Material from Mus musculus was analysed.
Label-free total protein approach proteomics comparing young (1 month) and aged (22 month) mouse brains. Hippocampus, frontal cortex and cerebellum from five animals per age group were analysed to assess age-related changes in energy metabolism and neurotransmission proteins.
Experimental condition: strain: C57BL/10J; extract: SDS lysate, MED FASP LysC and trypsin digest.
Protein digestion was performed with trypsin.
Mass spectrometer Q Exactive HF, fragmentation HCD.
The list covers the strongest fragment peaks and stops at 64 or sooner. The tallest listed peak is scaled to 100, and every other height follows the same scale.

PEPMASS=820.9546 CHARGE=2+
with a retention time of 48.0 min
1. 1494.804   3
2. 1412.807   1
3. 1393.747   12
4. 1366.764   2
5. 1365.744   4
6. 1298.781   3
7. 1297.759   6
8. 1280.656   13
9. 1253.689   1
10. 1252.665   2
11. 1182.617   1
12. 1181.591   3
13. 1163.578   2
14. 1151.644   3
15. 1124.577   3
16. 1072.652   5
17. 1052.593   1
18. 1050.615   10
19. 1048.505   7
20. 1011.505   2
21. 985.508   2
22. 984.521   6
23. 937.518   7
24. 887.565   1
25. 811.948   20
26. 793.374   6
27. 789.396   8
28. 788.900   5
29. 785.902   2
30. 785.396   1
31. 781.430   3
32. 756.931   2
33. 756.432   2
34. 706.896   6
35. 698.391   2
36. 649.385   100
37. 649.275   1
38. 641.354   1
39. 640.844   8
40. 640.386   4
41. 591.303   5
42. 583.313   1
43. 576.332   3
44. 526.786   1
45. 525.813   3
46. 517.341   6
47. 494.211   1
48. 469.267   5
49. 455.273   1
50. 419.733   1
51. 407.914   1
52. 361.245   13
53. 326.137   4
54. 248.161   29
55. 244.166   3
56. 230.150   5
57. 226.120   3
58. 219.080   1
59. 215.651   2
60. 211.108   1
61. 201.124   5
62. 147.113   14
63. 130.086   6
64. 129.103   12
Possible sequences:
1. EVDPQGQRTIGVITK (confidence 0.99)
PTMs: none
Monoisotopic mass: 1639.8893 Da
Error: +3.2 ppm
Bonds covered: 11 of 14
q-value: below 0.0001
Taxon: Mus musculus
Precursor neutral mass: 1639.895 Da
Stretches of unproven order: P4-Q5, G6-Q7, R8-T9
Labelled peaks: y12++ at 649.39; y2 at 248.16; precursor-H2O++ at 811.95; y1 at 147.11; b12 at 1280.66; y3 at 361.25; b13 at 1393.75; y1-H2O at 129.10; b12++ at 640.84; y13++ at 706.90; y5 at 517.34; y1-NH3 at 130.09; y12 at 1297.76; y2-H2O at 230.15; y10 at 1072.65; b11++ at 591.30; a2 at 201.12; b3-H2O at 326.14; a13 at 1365.74; y12-H2O++ at 640.39; b14 at 1494.80; internal PQ at 226.12; b10 at 1124.58; b11 at 1181.59; y14++ 13C at 756.93; b9 at 1011.51; a12 at 1252.67; b11-H2O at 1163.58; y14++ at 756.43; y13-NH3++ at 698.39; b2-H2O at 211.11; y13 at 1412.81; y8 at 887.57